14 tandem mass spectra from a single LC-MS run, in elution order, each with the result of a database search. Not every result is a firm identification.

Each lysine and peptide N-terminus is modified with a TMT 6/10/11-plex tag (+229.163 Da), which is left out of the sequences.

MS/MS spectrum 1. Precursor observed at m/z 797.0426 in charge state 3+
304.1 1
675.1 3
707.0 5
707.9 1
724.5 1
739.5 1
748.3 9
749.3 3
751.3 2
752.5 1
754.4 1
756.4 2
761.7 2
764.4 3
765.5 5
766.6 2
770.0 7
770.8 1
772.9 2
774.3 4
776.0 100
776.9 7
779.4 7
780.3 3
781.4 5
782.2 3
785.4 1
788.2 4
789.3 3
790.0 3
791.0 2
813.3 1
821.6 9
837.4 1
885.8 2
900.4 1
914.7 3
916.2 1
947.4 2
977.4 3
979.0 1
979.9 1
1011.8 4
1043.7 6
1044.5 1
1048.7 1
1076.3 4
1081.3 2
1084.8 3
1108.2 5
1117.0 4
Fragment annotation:
707.0,b10^2+
748.3,y6
749.3,y6 isotope
821.6,b12^2+
914.7,b14^2+
977.4,y8
1108.2,b17^2+
Putative peptide: GGAGTM[Oxidation]GYKDNDGEEEER (confidence 90%)
Share of listed intensity explained: 15%; Measured neutral mass: 2388.106 Da

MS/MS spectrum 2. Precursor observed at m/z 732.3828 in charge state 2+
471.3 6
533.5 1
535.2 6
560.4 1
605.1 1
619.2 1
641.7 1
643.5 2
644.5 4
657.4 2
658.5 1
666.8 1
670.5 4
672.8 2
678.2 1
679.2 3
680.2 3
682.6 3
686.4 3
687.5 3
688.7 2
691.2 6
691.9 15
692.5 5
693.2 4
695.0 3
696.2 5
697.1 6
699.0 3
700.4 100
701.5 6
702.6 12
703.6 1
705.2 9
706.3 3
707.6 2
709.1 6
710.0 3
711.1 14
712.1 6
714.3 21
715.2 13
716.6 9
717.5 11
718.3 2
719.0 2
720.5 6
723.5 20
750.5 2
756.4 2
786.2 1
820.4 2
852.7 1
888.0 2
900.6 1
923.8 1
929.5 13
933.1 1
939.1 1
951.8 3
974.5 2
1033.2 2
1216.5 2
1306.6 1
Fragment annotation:
535.2,y4
644.5,b3
723.5,parent-18^2+
929.5,b6
Putative peptide: REEGLDM[Oxidation]VNR (confidence 85%)
Share of listed intensity explained: 12%; Measured neutral mass: 1462.751 Da

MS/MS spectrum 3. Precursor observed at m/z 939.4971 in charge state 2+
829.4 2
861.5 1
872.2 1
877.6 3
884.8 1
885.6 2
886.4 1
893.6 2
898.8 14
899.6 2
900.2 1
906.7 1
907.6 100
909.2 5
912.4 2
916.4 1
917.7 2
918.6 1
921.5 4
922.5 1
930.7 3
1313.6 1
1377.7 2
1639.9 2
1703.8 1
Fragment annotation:
907.6,y7
930.7,parent-18^2+
1703.8,b12
Putative peptide: RDIQQTLTQNM[Oxidation]ER (confidence 55%)
Measured neutral mass: 1876.980 Da

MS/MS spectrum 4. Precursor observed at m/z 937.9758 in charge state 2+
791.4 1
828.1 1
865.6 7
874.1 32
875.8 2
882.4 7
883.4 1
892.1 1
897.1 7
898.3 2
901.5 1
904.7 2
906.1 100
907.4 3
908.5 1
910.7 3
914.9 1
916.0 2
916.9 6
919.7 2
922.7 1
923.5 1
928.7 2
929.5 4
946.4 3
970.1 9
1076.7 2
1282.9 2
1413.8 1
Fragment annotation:
946.4,y8
Putative peptide: M[Oxidation]GPLGLDHM[Oxidation]ASSIER (confidence 60%)
Measured neutral mass: 1873.937 Da

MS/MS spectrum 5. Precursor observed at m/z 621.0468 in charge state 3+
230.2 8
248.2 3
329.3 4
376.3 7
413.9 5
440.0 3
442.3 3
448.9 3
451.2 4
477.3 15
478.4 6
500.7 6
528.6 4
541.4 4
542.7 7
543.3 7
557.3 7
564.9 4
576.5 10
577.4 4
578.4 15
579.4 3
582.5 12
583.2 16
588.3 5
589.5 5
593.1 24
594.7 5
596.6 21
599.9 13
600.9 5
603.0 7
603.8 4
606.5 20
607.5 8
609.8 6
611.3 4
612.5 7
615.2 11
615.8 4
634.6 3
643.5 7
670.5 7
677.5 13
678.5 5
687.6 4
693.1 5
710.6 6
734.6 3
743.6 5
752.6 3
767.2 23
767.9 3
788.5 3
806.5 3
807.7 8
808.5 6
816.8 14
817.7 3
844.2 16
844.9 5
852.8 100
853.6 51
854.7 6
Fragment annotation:
329.3,b1
376.3,y1
442.3,b2
477.3,y2
478.4,y2 isotope
541.4,b3
576.5,y3
577.4,y3 isotope
593.1,b9^2+
596.6,y9^2+
615.2,parent-18^3+
670.5,b4
677.5,y4
678.5,y4 isotope
767.2,y12^2+
788.5,y5-18
806.5,y5
Putative peptide: VLVERSAAETVTK (confidence 99%)
Share of listed intensity explained: 27%; Measured neutral mass: 1860.119 Da

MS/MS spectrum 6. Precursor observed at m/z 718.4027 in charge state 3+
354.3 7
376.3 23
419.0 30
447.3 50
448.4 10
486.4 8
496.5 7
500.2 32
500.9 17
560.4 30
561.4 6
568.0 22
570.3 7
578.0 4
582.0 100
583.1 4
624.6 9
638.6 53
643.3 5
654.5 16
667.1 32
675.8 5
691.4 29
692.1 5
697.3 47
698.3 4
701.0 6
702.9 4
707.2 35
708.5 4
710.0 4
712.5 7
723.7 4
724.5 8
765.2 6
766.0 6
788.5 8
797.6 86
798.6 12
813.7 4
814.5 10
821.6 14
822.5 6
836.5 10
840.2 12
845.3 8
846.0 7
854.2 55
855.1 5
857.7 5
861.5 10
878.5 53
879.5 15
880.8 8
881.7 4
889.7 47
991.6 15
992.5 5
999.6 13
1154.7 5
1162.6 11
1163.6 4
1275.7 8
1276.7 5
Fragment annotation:
376.3,y1
419.0,b5^2+
447.3,y2
448.4,y2 isotope
496.5,y7^2+
500.2,b6^2+
560.4,y3
561.4,y3 isotope
570.3,b3
578.0,y8^2+
582.0,b7^2+
638.6,b8^2+
667.1,b9^2+
788.5,b11-18^2+
797.6,b11^2+
821.6,y5
822.5,y5 isotope
836.5,b5
854.2,b12^2+
861.5,y6-17
878.5,y6
879.5,y6 isotope
889.7,b13^2+
991.6,y7
992.5,y7 isotope
999.6,b6
1154.7,y8
1162.6,b7
1163.6,b7 isotope
1275.7,b8
1276.7,b8 isotope
Putative peptide: INIHEYYLGNM[Oxidation]LAK (confidence 99%)
Share of listed intensity explained: 69%; Measured neutral mass: 2152.186 Da

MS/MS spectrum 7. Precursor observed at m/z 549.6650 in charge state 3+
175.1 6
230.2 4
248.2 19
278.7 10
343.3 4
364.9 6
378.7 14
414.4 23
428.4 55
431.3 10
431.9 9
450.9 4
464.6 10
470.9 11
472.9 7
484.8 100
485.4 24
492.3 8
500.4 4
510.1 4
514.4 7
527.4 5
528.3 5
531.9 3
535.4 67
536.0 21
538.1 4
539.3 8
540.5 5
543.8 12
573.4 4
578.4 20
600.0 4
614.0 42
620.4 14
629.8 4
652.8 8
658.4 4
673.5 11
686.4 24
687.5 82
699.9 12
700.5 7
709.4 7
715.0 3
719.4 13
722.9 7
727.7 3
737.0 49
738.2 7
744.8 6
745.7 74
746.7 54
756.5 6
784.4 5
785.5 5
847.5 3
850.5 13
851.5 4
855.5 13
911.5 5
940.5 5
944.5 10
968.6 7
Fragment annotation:
175.1,y1
278.7,b3^2+
343.3,b1
472.9,y8^2+
492.3,y4
514.4,b7^2+
528.3,a3
539.3,b3-17
543.8,parent-18^3+
578.4,b8^2+
614.0,b9^2+
620.4,y5
652.8,y11^2+
686.4,b4-17
687.5,b10^2+
719.4,y6
737.0,b11^2+
847.5,y7
944.5,y8
Putative peptide: LGRFPQVQAFVR (confidence 99%)
Share of listed intensity explained: 33%; Measured neutral mass: 1645.973 Da

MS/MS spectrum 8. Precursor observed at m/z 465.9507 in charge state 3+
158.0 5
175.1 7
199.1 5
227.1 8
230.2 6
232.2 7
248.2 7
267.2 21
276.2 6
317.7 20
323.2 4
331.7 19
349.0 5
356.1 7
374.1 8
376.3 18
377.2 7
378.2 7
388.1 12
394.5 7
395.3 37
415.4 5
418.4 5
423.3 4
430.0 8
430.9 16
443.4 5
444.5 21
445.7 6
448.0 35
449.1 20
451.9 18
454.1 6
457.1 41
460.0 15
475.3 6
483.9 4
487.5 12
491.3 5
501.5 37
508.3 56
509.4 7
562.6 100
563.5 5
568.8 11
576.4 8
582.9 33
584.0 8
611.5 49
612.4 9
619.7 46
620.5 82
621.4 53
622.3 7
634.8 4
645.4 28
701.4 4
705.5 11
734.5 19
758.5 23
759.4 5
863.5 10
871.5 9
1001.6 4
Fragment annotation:
175.1,y1
232.2,y2
267.2,b2^2+
331.7,b3^2+
378.2,y3-17
388.1,b4^2+
395.3,y3
460.0,parent-18^3+
491.3,y4-17
501.5,b6^2+
508.3,y4
509.4,y4 isotope
582.9,b7^2+
611.5,b8^2+
645.4,b3-17
734.5,y6
758.5,b4-17
759.4,b4-17 isotope
863.5,y7
871.5,b5-17
1001.6,b6
Putative peptide: FRELLLYGR (confidence 99%)
Share of listed intensity explained: 38%; Measured neutral mass: 1394.830 Da

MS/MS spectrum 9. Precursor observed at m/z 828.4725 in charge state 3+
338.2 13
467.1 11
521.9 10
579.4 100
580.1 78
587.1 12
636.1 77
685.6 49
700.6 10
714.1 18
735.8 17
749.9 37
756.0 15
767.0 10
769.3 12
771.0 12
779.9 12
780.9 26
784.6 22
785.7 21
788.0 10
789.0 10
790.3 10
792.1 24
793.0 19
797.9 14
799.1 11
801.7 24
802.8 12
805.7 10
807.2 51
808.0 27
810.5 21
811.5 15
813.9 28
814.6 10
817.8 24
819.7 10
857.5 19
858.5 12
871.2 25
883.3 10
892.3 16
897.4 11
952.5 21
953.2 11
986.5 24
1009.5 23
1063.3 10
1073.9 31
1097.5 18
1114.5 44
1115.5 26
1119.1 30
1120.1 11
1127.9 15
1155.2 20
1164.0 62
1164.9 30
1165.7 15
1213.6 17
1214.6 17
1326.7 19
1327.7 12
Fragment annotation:
338.2,y2
467.1,y3
521.9,b5^2+
579.4,b6^2+
580.1,y4
636.1,b7^2+
685.6,b8^2+
700.6,b2
749.9,b9^2+
813.9,b10^2+ or b3
857.5,y6
858.5,y6 isotope
871.2,b11^2+
892.3,y14^2+
952.5,b12^2+
986.5,y7
1009.5,b13^2+
1073.9,b14^2+
1114.5,y8
1115.5,y8 isotope
1155.2,b15^2+
1213.6,y9
1326.7,y10
1327.7,y10 isotope
Putative peptide: KLLTQDLVQENYLEYR (confidence 99%)
Share of listed intensity explained: 50%; Measured neutral mass: 2482.396 Da

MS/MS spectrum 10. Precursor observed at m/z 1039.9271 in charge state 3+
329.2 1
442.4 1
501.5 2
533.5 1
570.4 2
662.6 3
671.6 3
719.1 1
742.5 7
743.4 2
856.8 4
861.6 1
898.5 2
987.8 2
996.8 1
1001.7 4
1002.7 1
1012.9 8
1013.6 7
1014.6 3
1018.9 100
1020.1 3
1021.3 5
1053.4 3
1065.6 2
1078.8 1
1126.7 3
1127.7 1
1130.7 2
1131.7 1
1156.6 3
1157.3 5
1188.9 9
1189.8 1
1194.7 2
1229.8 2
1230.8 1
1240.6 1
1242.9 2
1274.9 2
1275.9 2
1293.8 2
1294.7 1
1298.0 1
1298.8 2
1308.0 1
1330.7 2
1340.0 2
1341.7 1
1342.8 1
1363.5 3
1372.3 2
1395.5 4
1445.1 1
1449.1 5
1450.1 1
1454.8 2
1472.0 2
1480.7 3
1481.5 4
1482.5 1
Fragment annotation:
662.6,b11-18^2+
671.6,b11^2+
742.5,b5
743.4,b5 isotope
856.8,b14^2+
898.5,b7
1013.6,b8
1014.6,b8 isotope
1018.9,b17-17^2+
1053.4,y14^2+
1126.7,b9
1127.7,b9 isotope
1188.9,y17^2+
1194.7,y6
1274.9,y19^2+
1395.5,y21^2+
Putative peptide: VIQGDGVDINTLQEIVEGM[Oxidation]KQK (confidence 99%)
Share of listed intensity explained: 63%; Measured neutral mass: 3116.759 Da

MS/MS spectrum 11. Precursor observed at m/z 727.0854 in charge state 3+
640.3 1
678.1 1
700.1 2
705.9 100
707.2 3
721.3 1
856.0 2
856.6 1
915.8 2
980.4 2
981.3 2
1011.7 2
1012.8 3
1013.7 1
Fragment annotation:
856.0,b12^2+
Putative peptide: VANIIAEVAKNEFM[Oxidation]R (confidence 60%)
Measured neutral mass: 2178.234 Da

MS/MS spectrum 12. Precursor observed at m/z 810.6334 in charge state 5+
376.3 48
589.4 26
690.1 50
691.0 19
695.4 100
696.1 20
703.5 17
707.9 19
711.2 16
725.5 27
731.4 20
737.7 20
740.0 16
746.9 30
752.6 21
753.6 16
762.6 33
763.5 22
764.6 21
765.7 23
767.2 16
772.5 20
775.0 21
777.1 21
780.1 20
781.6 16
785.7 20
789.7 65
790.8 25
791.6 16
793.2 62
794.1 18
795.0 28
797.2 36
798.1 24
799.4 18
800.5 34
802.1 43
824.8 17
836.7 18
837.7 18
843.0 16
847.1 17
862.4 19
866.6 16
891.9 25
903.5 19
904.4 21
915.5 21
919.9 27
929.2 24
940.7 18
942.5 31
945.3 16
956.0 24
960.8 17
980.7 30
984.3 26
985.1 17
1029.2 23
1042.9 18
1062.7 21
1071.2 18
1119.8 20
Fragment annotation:
376.3,y1
589.4,y3
690.1,b8^2+
725.5,b9^2+
752.6,y4
789.7,b10^2+
866.6,y5
903.5,b12^2+
984.3,y15^2+
Putative peptide: KSEM[Oxidation]ESVLAQLDNYGQQELADLFVNYNVK (confidence 90%)
Share of listed intensity explained: 19%; Measured neutral mass: 4048.131 Da

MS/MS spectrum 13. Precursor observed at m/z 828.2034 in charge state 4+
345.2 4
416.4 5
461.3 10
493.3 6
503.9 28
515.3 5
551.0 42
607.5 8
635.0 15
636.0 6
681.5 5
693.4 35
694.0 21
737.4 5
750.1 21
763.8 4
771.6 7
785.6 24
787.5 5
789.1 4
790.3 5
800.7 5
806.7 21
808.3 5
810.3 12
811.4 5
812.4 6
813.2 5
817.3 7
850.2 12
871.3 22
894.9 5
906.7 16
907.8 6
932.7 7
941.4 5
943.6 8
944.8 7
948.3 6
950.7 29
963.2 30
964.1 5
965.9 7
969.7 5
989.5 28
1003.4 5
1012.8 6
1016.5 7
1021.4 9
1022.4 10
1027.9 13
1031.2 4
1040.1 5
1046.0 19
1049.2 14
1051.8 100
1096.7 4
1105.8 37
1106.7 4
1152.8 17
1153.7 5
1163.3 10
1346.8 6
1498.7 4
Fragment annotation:
345.2,b1
416.4,b2
461.3,y5
493.3,b5^2+
503.9,y9^2+
515.3,b3
551.0,b6^2+
607.5,b7^2+
635.0,y11^2+
693.4,b9^2+
737.4,y7
750.1,y13^2+ or b10^2+
785.6,y14^2+
806.7,b11^2+
850.2,y15^2+ or y8
871.3,b12^2+
906.7,y16^2+ or b13^2+
950.7,b21^3+
963.2,y17^2+
989.5,y9-17 or y25^3+
1021.4,b15^2+
1022.4,b24^3+
1046.0,b25^3+
1049.2,y19^2+
1105.8,y20^2+
1152.8,b17^2+
1163.3,y21^2+
1498.7,y13
Putative peptide: DAVLKDLGDLIEATEFDRLFEGTGAR (confidence 99%)
Share of listed intensity explained: 60%; Measured neutral mass: 3308.784 Da

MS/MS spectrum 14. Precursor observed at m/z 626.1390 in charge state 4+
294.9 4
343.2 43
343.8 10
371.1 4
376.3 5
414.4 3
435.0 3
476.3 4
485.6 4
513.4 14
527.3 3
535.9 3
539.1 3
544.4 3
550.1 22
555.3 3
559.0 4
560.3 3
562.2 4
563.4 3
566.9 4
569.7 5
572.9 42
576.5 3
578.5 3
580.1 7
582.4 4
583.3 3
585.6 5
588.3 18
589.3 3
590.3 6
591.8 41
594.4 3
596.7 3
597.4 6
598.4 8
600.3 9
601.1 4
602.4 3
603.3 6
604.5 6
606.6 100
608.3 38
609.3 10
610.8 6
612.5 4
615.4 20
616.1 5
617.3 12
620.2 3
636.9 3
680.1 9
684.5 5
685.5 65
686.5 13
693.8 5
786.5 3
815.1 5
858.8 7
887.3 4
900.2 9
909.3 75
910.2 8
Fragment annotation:
343.2,b1
376.3,y1
550.1,b8-18^2+
555.3,b3
588.3,y3
589.3,y3 isotope
615.4,b9^2+
680.1,b10^2+
685.5,y4
686.5,y4 isotope
786.5,y5
900.2,b12-18^2+
909.3,b12^2+
Putative peptide: ILVELATFLEKTPPDK (confidence 99%)
Share of listed intensity explained: 39%; Measured neutral mass: 2500.527 Da

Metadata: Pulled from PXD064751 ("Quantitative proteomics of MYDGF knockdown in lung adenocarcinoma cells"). Material from Homo sapiens was analysed. The study examines which biological processes MYDGF regulates in lung cells, following its identification as a candidate regulator in EGFR wild-type lung adenocarcinoma. Cells from a normal lung fibroblast line, an EGFR wild-type and an EGFR-mutant adenocarcinoma line were treated with control or MYDGF siRNA and compared by TMT 6-plex proteomics. All six runs are strong cation exchange fractions of one pooled TMT mix. Protease used: trypsin. Instrument: Orbitrap Fusion Lumos; fragmentation: CID. Fragment masses are of low resolution, good to about 0.5 m/z.